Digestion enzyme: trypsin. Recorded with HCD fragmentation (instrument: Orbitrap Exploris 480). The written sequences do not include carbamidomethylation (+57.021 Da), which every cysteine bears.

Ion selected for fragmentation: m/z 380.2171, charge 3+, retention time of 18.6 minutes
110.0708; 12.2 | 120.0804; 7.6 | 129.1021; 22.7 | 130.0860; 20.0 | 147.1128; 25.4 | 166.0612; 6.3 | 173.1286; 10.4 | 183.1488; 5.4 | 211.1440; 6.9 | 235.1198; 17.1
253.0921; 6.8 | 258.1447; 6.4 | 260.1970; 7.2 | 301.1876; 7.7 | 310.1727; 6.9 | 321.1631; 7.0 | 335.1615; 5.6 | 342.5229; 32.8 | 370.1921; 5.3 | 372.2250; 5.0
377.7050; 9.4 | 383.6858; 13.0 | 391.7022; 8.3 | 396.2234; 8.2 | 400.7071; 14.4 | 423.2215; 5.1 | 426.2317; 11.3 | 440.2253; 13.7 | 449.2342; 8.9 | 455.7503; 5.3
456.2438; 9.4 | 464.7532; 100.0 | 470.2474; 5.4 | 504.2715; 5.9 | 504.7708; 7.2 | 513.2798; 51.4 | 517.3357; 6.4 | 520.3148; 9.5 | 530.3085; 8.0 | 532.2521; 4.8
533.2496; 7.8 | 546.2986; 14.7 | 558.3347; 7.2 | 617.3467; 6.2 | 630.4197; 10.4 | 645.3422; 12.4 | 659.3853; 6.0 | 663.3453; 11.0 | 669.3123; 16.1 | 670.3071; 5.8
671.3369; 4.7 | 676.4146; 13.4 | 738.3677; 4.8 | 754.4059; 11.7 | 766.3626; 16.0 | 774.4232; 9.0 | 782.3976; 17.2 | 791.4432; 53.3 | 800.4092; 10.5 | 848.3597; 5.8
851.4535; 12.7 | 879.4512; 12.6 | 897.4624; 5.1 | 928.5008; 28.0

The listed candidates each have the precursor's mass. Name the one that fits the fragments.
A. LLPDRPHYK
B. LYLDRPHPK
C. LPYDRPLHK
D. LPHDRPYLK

D

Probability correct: 0.99
Assignments: [(110.0708, "immonium H"), (129.1021, "y1-H2O"), (130.0860, "y1-NH3"), (147.1128, "y1"), (183.1488, "a2"), (211.1440, "b2"), (235.1198, "internal-PH"), (253.0921, "internal-HD"), (260.1970, "y2"), (310.1727, "b5++"), (342.5229, "y8+++"), (396.2234, "y6++"), (440.2253, "b7++"), (455.7503, "y7-H2O++"), (456.2438, "y7-NH3++"), (464.7532, "y7++"), (504.2715, "y8-H2O++"), (504.7708, "y8-NH3++"), (513.2798, "y8++"), (520.3148, "y4"), (530.3085, "internal-RPYL"), (532.2521, "internal-DRPY"), (659.3853, "y5-NH3"), (676.4146, "y5"), (766.3626, "internal-PHDRPY"), (791.4432, "y6"), (851.4535, "a7"), (879.4512, "b7"), (928.5008, "y7")]